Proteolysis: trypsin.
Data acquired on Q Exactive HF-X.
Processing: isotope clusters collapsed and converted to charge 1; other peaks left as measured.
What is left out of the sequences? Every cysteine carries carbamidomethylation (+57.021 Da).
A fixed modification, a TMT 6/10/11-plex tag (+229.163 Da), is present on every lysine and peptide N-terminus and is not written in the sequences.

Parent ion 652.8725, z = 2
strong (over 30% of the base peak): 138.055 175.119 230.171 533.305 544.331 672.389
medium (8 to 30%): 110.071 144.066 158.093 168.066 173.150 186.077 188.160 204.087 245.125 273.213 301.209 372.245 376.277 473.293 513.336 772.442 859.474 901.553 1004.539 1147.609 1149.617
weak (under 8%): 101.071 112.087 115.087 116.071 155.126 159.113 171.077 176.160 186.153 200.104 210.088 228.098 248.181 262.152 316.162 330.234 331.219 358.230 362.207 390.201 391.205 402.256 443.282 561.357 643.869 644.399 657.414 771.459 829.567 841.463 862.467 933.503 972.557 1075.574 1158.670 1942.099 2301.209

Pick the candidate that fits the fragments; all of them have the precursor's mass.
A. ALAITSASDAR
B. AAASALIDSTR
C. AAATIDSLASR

Result: C, AAATIDSLASR.

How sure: 0.99
Peak identities:
- 175.119: y1
- 262.152: y2
- 533.305: y5
- 862.467: y8
- 933.503: y9
- 1004.539: y10
- 301.209: b1
- 372.245: b2
- 443.282: b3
- 544.331: b4
- 657.414: b5
- 772.442: b6
- 859.474: b7
- 972.557: b8
- 158.093: y1-NH3
- 245.125: y2-NH3
- 316.162: y3-NH3
- 841.463: b7-H2O
- 273.213: a1
- 643.869: parent-H2O^2
- 112.087: imm R-NH3
- 230.171: cleaved tag